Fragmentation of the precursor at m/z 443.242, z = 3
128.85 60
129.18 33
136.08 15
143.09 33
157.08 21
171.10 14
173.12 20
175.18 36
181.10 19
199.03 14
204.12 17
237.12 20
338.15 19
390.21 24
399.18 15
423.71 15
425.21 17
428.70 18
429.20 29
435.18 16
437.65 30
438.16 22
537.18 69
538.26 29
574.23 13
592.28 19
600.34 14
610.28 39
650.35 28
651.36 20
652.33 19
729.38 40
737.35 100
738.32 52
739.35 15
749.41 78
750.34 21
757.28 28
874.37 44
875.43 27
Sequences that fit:
#1 GVPTVHSLFTNR: confident, 99%
Intensity explained: 43%
Protein's organism: Trichodesmium erythraeum
Residues the ladder does not order: G1-V2, P3-V5, T10-N11
Ions assigned:
129.18: a2
157.08: b2
175.18: y1
390.21: y3
428.70: y7-H2O²⁺
438.16: y7²⁺
537.18: y4
538.26: y4+i
650.35: y5
737.35: y6
738.32: y6+i
874.37: y7
875.43: y7+i

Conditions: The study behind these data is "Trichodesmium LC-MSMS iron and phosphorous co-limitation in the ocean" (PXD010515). The specimen is from Trichodesmium erythraeum IMS101. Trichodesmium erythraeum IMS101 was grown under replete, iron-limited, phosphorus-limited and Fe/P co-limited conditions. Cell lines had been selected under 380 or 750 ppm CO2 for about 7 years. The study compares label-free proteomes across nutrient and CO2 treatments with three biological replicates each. The sample: strain: IMS101. Digested with trypsin. The instrument in this experiment was Orbitrap Fusion. Fragment m/z values are accurate only to about 0.5.